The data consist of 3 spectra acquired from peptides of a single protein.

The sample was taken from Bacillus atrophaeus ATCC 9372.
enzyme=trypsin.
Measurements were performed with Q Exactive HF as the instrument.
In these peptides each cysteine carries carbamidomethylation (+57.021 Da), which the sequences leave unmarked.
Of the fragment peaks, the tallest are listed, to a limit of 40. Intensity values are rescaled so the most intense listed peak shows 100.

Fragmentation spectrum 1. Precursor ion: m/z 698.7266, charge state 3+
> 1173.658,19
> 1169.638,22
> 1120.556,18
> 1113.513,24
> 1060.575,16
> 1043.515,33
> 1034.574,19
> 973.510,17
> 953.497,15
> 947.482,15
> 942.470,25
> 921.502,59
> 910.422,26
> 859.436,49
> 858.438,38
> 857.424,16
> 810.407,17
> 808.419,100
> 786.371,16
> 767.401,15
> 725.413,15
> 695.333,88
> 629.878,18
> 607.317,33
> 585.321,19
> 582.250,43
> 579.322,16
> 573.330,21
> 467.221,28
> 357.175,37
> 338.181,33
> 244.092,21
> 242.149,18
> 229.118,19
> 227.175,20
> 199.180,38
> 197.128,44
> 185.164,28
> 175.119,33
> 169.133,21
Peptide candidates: {"IDQIHPDKLLLLIDEYR": "99%"}
What each peak is:
> 1173.658,19 = b10
> 1169.638,22 = ?
> 1120.556,18 = ?
> 1113.513,24 = ?
> 1060.575,16 = b9
> 1043.515,33 = ?
> 1034.574,19 = ?
> 973.510,17 = ?
> 953.497,15 = ?
> 947.482,15 = b8
> 942.470,25 = ?
> 921.502,59 = y7
> 910.422,26 = ?
> 859.436,49 = ?
> 858.438,38 = ?
> 857.424,16 = ?
> 810.407,17 = ?
> 808.419,100 = y6
> 786.371,16 = ?
> 767.401,15 = ?
> 725.413,15 = ?
> 695.333,88 = y5
> 629.878,18 = y10-NH3(2+)
> 607.317,33 = b5
> 585.321,19 = ?
> 582.250,43 = y4
> 579.322,16 = a5
> 573.330,21 = ?
> 467.221,28 = y3
> 357.175,37 = b3
> 338.181,33 = y2
> 244.092,21 = int DQ
> 242.149,18 = int QI
> 229.118,19 = b2
> 227.175,20 = int LL
> 199.180,38 = int LL-CO
> 197.128,44 = ?
> 185.164,28 = ?
> 175.119,33 = y1
> 169.133,21 = ?

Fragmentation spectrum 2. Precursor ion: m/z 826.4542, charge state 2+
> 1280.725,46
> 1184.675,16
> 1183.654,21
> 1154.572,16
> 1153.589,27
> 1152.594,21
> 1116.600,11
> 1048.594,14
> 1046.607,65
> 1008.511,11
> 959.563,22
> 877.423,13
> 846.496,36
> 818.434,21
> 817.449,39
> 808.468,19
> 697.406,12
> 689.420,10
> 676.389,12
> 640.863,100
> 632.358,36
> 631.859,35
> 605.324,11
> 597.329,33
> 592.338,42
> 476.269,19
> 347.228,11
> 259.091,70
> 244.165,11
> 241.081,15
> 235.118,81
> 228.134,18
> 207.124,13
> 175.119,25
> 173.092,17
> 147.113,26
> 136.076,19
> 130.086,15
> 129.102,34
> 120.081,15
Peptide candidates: {"EEIPHSIAVSIESIK": "90%"}
What each peak is:
> 1280.725,46 = y12
> 1184.675,16 = ?
> 1183.654,21 = y11
> 1154.572,16 = ?
> 1153.589,27 = ?
> 1152.594,21 = ?
> 1116.600,11 = ?
> 1048.594,14 = ?
> 1046.607,65 = y10
> 1008.511,11 = ?
> 959.563,22 = y9
> 877.423,13 = ?
> 846.496,36 = y8
> 818.434,21 = ?
> 817.449,39 = parent-H2O(2+)
> 808.468,19 = ?
> 697.406,12 = y13(2+)
> 689.420,10 = ?
> 676.389,12 = y6
> 640.863,100 = y12(2+)
> 632.358,36 = y12-NH3(2+)
> 631.859,35 = y12-H2O(2+)
> 605.324,11 = ?
> 597.329,33 = ?
> 592.338,42 = y11(2+)
> 476.269,19 = y4
> 347.228,11 = y3
> 259.091,70 = b2
> 244.165,11 = ?
> 241.081,15 = b2-H2O
> 235.118,81 = int PH
> 228.134,18 = ?
> 207.124,13 = int PH-CO
> 175.119,25 = ?
> 173.092,17 = ?
> 147.113,26 = y1
> 136.076,19 = ?
> 130.086,15 = y1-NH3
> 129.102,34 = y1-H2O
> 120.081,15 = ?

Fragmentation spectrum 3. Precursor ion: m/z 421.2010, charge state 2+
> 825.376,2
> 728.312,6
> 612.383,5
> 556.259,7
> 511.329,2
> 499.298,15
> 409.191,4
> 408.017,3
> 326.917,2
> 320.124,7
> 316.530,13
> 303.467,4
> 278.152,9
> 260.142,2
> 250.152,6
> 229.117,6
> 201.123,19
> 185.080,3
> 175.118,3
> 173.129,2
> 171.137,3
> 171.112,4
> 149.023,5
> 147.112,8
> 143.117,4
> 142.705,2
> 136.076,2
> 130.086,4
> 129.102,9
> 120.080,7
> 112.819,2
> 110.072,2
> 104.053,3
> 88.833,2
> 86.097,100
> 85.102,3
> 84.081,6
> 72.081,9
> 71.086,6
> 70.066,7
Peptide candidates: {"LGDFMMK": "99%"}
What each peak is:
> 825.376,2 = ?
> 728.312,6 = y6
> 612.383,5 = ?
> 556.259,7 = y4
> 511.329,2 = ?
> 499.298,15 = ?
> 409.191,4 = y3
> 408.017,3 = ?
> 326.917,2 = ?
> 320.124,7 = int GDF
> 316.530,13 = ?
> 303.467,4 = ?
> 278.152,9 = y2
> 260.142,2 = y2-H2O
> 250.152,6 = ?
> 229.117,6 = ?
> 201.123,19 = ?
> 185.080,3 = ?
> 175.118,3 = ?
> 173.129,2 = ?
> 171.137,3 = ?
> 171.112,4 = b2
> 149.023,5 = ?
> 147.112,8 = y1
> 143.117,4 = a2
> 142.705,2 = ?
> 136.076,2 = ?
> 130.086,4 = y1-NH3
> 129.102,9 = y1-H2O
> 120.080,7 = imm(F)
> 112.819,2 = ?
> 110.072,2 = ?
> 104.053,3 = imm(M)
> 88.833,2 = ?
> 86.097,100 = imm(L/I)
> 85.102,3 = ?
> 84.081,6 = imm(K-NH3)
> 72.081,9 = ?
> 71.086,6 = ?
> 70.066,7 = ?

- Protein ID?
  GTPase Era (era, A0ABM5LYY4).

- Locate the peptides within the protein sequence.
  LGDFMMK (73-79), IDQIHPDKLLLLIDEYR (126-142), EEIPHSIAVSIESIK (207-221).

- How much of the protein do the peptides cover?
  They cover 13% of the protein, 39 of its 301 residues.